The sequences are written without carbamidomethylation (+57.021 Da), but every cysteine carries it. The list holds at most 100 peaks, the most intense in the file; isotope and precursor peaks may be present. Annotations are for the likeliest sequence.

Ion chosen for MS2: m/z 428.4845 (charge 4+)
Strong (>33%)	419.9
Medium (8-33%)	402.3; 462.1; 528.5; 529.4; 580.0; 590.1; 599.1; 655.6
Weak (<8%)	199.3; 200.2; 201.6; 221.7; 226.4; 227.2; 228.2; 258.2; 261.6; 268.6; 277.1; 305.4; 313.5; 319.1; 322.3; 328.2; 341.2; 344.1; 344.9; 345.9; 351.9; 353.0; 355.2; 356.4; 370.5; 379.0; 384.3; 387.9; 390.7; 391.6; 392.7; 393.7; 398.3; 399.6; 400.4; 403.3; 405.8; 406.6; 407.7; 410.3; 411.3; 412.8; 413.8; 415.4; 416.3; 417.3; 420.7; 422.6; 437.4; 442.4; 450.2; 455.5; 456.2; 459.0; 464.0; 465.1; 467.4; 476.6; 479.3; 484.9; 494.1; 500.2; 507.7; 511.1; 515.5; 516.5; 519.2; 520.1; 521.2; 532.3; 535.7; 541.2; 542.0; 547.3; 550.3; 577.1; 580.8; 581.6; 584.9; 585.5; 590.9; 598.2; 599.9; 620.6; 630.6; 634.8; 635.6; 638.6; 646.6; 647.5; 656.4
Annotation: y4 402.3 | y4(2+) 201.6 | y11(2+) 580.0 | y13(3+) 462.1 | b3 328.2 | b8(2+) 419.9 | b11(2+) 599.1 | b12(2+) 655.6 | y4+i 403.3
Ranked matches:
1) GRNPQTGKEIDIPASK (confidence 0.99)
Modifications: none; Formula: C72H123N23O25; Monoisotopic mass: 1709.9060 Da; Bond coverage: 5 of 15; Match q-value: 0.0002; Neutral mass: 1709.909 Da; Order not shown by the fragments: G1-N3, P4-Q5, T6-K8, E9-D11, P13-K16

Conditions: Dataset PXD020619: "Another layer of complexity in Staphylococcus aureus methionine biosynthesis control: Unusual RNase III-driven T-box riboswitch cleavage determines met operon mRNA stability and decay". The sample was obtained from Staphylococcus aureus subsp. aureus str. Newman. Proteins were digested with trypsin. The method of fragmentation was CID. Fragment masses are of low resolution, good to about 0.5 m/z.